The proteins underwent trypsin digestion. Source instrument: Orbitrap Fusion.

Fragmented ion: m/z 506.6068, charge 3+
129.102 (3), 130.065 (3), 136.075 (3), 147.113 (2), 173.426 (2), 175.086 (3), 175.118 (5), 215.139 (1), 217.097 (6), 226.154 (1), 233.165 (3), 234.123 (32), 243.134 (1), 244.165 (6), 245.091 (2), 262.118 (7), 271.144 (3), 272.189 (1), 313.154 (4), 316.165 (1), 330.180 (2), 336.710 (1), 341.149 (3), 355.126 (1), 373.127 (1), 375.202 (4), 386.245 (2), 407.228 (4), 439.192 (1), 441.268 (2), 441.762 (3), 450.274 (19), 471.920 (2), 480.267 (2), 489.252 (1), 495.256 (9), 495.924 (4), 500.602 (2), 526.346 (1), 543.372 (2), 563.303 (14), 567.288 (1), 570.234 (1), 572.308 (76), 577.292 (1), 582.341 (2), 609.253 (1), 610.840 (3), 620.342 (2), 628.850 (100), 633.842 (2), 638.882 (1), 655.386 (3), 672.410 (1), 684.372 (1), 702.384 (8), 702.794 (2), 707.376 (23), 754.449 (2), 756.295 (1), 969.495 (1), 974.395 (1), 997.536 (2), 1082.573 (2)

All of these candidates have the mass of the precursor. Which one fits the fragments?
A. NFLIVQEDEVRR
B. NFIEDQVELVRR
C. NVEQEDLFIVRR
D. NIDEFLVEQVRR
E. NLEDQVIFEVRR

Answer: B

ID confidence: almost certain
Annotated peaks:
- 175.118: y1
- 543.372: y4
- 272.189: y4++
- 672.410: y5
- 336.710: y5++
- 386.245: y6++
- 450.274: y7++
- 572.308: y9++
- 628.850: y10++
- 702.384: y11++
- 262.118: b2
- 375.202: b3
- 526.346: y4-NH3
- 655.386: y5-NH3
- 754.449: y6-NH3
- 441.268: y7-H2O++
- 441.762: y7-NH3++
- 997.536: y8-NH3
- 563.303: y9-H2O++
- 620.342: y10-NH3++
- 245.091: b2-NH3
- 234.123: a2
- 500.602: p-H2O+++
- 215.139: int. IE-CO
- 243.134: int. IE
Probable co-eluting peptide: VSHDMADAFKDADIVYPK (4+, m/z 506.25): y1 147.113, y2 244.165, y3 407.228, b4 439.192, b5 570.234, b7 756.295